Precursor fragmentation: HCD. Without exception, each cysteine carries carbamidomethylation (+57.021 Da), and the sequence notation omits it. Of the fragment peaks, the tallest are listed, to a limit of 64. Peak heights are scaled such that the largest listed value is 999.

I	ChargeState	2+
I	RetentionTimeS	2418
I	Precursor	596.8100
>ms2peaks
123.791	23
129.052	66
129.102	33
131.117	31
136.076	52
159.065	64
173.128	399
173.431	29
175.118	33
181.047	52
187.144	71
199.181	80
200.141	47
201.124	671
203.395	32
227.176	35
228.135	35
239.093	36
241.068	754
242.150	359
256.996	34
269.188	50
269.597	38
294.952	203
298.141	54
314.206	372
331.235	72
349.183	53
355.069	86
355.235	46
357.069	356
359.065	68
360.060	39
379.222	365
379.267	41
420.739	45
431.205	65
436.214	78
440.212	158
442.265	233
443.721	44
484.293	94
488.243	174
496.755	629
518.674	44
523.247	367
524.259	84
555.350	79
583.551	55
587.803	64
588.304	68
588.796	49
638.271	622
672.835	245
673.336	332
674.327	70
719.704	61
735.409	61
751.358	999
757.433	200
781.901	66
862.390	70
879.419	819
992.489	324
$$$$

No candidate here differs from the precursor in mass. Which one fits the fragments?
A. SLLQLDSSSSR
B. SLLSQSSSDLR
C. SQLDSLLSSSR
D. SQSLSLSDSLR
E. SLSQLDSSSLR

Pick A, SLLQLDSSSSR. Matching the b and y ions to the spectrum gives 14 for A, 7 for B, 3 for C, 1 for D and 4 for E.

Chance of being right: 99%
Ion assignments: 175.118 -> y1 +R; 349.183 -> y3 +SS; 436.214 -> y4 +S; 523.247 -> y5 +S; 638.271 -> y6 +D; 751.358 -> y7 +L; 879.419 -> y8 +Q; 440.212 -> y8(2+); 992.489 -> y9 +L; 496.755 -> y9(2+); 201.124 -> b2 +SL; 314.206 -> b3 +L; 442.265 -> b4 +Q; 555.350 -> b5 +L; 862.390 -> y8-NH3; 431.205 -> y8-H2O(2+); 488.243 -> y9-NH3(2+); 173.128 -> a2; 587.803 -> precursor-H2O(2+); 588.304 -> precursor-NH3(2+); 199.181 -> internal-LL-CO; 227.176 -> internal-LL; 242.150 -> internal-LQ; 355.235 -> internal-LLQ